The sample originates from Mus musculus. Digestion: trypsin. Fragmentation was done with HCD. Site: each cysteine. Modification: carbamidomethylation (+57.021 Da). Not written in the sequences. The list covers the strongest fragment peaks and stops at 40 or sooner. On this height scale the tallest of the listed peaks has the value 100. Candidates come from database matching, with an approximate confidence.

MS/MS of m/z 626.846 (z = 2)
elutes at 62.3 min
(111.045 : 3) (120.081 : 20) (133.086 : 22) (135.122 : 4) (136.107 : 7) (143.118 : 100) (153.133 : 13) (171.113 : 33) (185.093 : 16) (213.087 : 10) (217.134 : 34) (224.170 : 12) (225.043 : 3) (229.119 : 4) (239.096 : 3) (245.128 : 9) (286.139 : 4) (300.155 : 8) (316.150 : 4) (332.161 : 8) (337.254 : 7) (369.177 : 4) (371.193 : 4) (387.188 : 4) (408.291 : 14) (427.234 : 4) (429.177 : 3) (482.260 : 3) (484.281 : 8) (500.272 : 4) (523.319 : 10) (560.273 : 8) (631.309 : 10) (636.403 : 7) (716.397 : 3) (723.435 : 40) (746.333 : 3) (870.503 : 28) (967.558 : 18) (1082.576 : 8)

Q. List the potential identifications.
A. {"GIDPFSLDALAK[Label:13C(6)]": "99%"}

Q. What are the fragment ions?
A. Imm-F 120.081 | y(1)-H2O 135.122 | y(1)-NH3 136.107 | a(2) 143.118 | y(1) 153.133 | b(2) 171.113 | int. DP-CO 185.093 | int. DP 213.087 | int. PF-CO 217.134 | y(2) 224.170 | int. ID 229.119 | int. PF 245.128 | b(3) 286.139 | int. LDA 300.155 | int. SLD 316.150 | int. PFS 332.161 | y(3) 337.254 | int. DALA 371.193 | int. SLDA 387.188 | y(4) 408.291 | y(9)^2 484.281 | y(5) 523.319 | int. PFSLD 560.273 | int. PFSLDA 631.309 | y(6) 636.403 | y(7) 723.435 | y(8) 870.503 | y(9) 967.558 | y(10) 1082.576

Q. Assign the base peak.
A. For m/z 143.118, the assignment is a(2): the first 2 residues (GI), charge 1+, minus CO.

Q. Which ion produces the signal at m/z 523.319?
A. The identity of the m/z 523.319 peak is y(5): the last 5 residues (DALAK), charge 1+.

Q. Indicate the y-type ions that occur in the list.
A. y1, y2, y3, y4, y5, y6, y7, y8, y9 and y10.